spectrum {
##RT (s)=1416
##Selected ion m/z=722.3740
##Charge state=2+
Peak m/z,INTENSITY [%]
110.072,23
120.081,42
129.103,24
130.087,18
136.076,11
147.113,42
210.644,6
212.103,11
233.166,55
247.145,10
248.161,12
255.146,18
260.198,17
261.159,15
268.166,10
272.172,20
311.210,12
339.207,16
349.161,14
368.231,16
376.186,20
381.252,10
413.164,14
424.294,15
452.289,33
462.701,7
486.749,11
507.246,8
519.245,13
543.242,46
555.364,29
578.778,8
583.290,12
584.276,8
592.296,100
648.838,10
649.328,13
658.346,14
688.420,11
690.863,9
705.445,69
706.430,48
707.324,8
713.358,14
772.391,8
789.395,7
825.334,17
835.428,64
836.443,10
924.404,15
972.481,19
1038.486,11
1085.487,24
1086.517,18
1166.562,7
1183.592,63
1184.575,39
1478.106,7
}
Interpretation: FLPNHPGGQDVIK + a sodium ion in place of a proton (+21.982 Da) (site open)
Probability: 90%
Alternatives: nothing close
Protein: L-lactate dehydrogenase (cytochrome) (CYB2, P00175)
Protein positions: 119-131
Observed mass: 1442.733 Da
Peak labels: 110.07 = imm(H) | 120.08 = imm(F) | 129.10 = y1-H2O | 130.09 = y1-NH3 | 147.11 = y1 | 212.10 = internal-PN | 233.17 = a2 | 260.20 = y2 | 261.16 = b2 | 349.16 = internal-PNH | 486.75 = y9++ | 543.24 = b10++ | 583.29 = y11-H2O++ | 592.30 = y11++ | 648.84 = y12++ | 649.33 = b12++ | 713.36 = precursor-H2O++ | 835.43 = y8 | 972.48 = y9 | 1085.49 = b10 | 1086.52 = y10 | 1166.56 = y11-NH3 | 1183.59 = y11

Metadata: Sample source (organism): Saccharomyces cerevisiae. Sample details: material: mitochondria; genotype: fmp40 deletion; method: Orbitrap Exploris 480, DDA positive mode. The protease used was trypsin. Ions fragmented via HCD.